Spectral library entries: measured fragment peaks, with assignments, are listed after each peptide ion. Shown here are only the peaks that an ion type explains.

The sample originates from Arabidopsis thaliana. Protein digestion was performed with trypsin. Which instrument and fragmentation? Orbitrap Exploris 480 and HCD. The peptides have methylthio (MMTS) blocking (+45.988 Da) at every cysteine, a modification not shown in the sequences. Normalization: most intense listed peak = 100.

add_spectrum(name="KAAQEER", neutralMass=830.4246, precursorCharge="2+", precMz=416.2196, peaks=[(158.093, 14, "y(1)-NH3+"), (175.119, 78, "y(1)+"), (304.162, 57, "y(2)+"), (407.216, 100, "precursor-H2O++"), (407.710, 38, "precursor-NH3++"), (433.206, 27, "y(3)+"), (500.283, 22, "a(5)+"), (528.278, 24, "b(5)+"), (629.329, 14, "a(6)+"), (657.322, 30, "b(6)+")])
How sure: 0.95

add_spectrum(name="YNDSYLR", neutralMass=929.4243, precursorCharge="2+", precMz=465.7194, peaks=[(136.076, 100, "Imm-Y"), (158.093, 1, "y(1)-NH3+"), (175.119, 13, "y(1)+"), (230.078, 2, "internal ND"), (250.119, 2, "a(2)+"), (261.088, 5, "b(2)-NH3+"), (271.177, 3, "y(2)-NH3+"), (278.114, 4, "b(2)+"), (288.203, 6, "y(2)+"), (348.120, 2, "internal DSY-H2O"), (366.130, 1, "internal DSY"), (376.114, 1, "b(3)-NH3+"), (434.241, 1, "y(3)-NH3+"), (451.267, 8, "y(3)+"), (463.144, 1, "b(4)-NH3+"), (538.299, 22, "y(4)+"), (635.315, 2, "y(5)-H2O+"), (636.303, 1, "y(5)-NH3+"), (653.326, 30, "y(5)+"), (749.359, 1, "y(6)-H2O+"), (750.343, 16, "y(6)-NH3+"), (767.370, 33, "y(6)+")])
How sure: 0.99

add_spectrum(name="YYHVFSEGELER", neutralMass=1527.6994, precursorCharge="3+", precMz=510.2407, peaks=[(120.081, 51, "Imm-F"), (136.076, 69, "Imm-Y"), (159.077, 15, "internal EG-CO"), (175.120, 46, "y(1)+"), (187.072, 18, "internal EG"), (237.135, 14, "internal HV"), (301.131, 20, "internal YH"), (304.163, 27, "y(2)+"), (417.247, 79, "y(3)+"), (464.194, 70, "b(3)+"), (546.289, 18, "y(4)+"), (563.265, 28, "b(4)+"), (603.311, 100, "y(5)+"), (714.345, 20, "y(6)-H2O+"), (732.355, 22, "y(6)+"), (779.353, 12, "b(6)-H2O+"), (819.386, 16, "y(7)+")])
How sure: 0.99

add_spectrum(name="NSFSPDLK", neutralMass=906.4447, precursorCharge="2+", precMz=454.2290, peaks=[(120.081, 75, "Imm-F"), (129.103, 39, "y(1)-H2O+"), (130.087, 15, "y(1)-NH3+"), (147.113, 32, "y(1)+"), (174.088, 61, "a(2)+"), (202.083, 34, "b(2)+"), (207.113, 27, "internal SF-CO"), (213.089, 36, "internal PD"), (235.108, 16, "internal SF"), (260.198, 100, "y(2)+"), (300.120, 24, "internal SPD"), (326.172, 15, "internal PDL"), (332.125, 19, "b(3)-NH3+"), (375.225, 15, "y(3)+"), (472.278, 74, "y(4)+"), (541.296, 13, "y(5)-H2O+"), (559.310, 88, "y(5)+"), (706.378, 38, "y(6)+"), (793.411, 24, "y(7)+")])
How sure: 0.99

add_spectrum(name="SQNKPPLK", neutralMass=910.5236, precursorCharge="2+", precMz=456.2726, peaks=[(129.103, 32, "y(1)-H2O+"), (130.087, 26, "y(1)-NH3+"), (147.113, 36, "y(1)+"), (188.103, 5, "a(2)+"), (198.088, 3, "b(2)-H2O+"), (199.072, 9, "b(2)-NH3+"), (216.098, 46, "b(2)+"), (243.146, 11, "internal NK"), (260.198, 6, "y(2)+"), (278.149, 6, "b(5)++"), (308.198, 6, "internal PPL"), (313.115, 3, "b(3)-NH3+"), (326.675, 7, "b(6)++"), (330.142, 5, "b(3)+"), (357.250, 16, "y(3)+"), (404.241, 12, "y(7)-NH3++"), (436.293, 12, "y(4)-H2O+"), (447.758, 4, "precursor-NH3++"), (454.303, 100, "y(4)+"), (458.236, 3, "b(4)+"), (555.289, 9, "b(5)+"), (582.399, 14, "y(5)+"), (679.417, 8, "y(6)-NH3+"), (696.442, 55, "y(6)+"), (748.401, 3, "b(7)-NH3+"), (765.426, 9, "b(7)+"), (807.474, 6, "y(7)-NH3+")])
How sure: 0.90